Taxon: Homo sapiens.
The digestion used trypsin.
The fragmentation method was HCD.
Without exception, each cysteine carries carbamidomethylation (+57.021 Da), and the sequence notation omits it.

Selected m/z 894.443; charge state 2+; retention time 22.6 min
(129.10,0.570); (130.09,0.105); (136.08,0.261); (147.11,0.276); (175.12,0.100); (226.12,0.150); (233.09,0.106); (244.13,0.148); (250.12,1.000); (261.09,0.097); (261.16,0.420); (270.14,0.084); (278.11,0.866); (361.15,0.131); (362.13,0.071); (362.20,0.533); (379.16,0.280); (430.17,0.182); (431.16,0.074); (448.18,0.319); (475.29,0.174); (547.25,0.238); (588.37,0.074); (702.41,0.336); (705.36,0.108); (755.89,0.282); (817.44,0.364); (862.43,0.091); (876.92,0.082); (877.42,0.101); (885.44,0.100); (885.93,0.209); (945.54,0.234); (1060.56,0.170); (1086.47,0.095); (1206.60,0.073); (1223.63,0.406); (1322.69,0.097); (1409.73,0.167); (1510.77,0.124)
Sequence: NYTSVYDKN(deam)NLLTNK (confidence 99%)
Modifications: deamidation on N9
Species: Homo sapiens
Precursor neutral mass: 1786.871 Da
Order taken from the database: N1-Y2
Fragment annotation: 129.10 y1-H2O+; 130.09 y1-NH3+; 136.08 immonium Y; 147.11 y1+; 244.13 y2-NH3+; 250.12 a2+; 261.09 b2-NH3+; 261.16 y2+; 278.11 b2+; 361.15 b3-H2O+; 362.13 b3-NH3+; 362.20 y3+; 379.16 b3+; 448.18 b4-H2O+; 475.29 y4+; 547.25 b5-H2O+; 588.37 y5+; 702.41 y6+; 705.36 y12++; 755.89 y13++; 817.44 y7+; 885.44 p-H2O++; 885.93 p-NH3++; 945.54 y8+; 1060.56 y9+; 1086.47 b9+; 1206.60 y10-NH3+; 1223.63 y10+; 1322.69 y11+; 1409.73 y12+; 1510.77 y13+